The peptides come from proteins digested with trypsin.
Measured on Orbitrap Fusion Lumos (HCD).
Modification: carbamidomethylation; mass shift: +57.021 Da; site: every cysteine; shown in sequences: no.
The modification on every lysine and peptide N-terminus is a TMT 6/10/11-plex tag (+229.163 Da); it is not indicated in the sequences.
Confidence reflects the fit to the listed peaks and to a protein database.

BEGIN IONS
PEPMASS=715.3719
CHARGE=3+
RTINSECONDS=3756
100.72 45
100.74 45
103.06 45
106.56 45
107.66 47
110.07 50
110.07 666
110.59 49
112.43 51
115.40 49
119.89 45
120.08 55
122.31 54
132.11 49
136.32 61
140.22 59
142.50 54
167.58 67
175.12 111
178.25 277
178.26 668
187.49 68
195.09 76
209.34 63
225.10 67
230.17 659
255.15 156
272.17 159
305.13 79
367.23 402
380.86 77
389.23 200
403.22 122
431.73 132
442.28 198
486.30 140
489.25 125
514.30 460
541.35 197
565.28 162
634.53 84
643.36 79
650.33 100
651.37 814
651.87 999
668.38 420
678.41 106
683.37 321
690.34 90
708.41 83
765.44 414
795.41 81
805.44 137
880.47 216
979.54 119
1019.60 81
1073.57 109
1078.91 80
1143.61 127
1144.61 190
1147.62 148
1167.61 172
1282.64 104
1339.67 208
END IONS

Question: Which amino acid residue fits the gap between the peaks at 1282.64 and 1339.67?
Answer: The residue mass of glycine (G) is 57.02, which matches the gap of 57.03.

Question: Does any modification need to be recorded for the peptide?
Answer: No modifications to list.

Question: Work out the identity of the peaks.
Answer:
* 175.12 = y1 +R
* 272.17 = y2 +P
* 442.28 = y4 +GL
* 541.35 = y5 +V
* 678.41 = y6 +H
* 765.44 = y7 +S
* 880.47 = y8 +D
* 979.54 = y9 +V
* 1167.61 = y11 +TS
* 1282.64 = y12 +D
* 1339.67 = y13 +G
* 367.23 = b1 +H
* 514.30 = b2 +F
* 668.38 = b4 +PG
* 805.44 = b5 +H
* 403.22 = b5^2
* 431.73 = b6^2 +G
* 489.25 = b7^2 +D
* 255.15 = y2-NH3
* 486.30 = a2
* 195.09 = GH internal
* 225.10 = SH internal
* 110.07 = imm. H
* 120.08 = imm. F
* 230.17 = tag ion

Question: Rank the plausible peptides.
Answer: HFPGHGDTSVDSHVGLPR
Match confidence: 99%

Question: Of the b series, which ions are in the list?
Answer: b1, b2, b4, b5, b6 and b7.

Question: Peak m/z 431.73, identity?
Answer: Identity of m/z 431.73: b6^2 - the first 6 residues (HFPGHG), charge 2+.

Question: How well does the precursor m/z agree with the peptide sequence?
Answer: The m/z calculates to 715.3660, so the error is +8.2 ppm.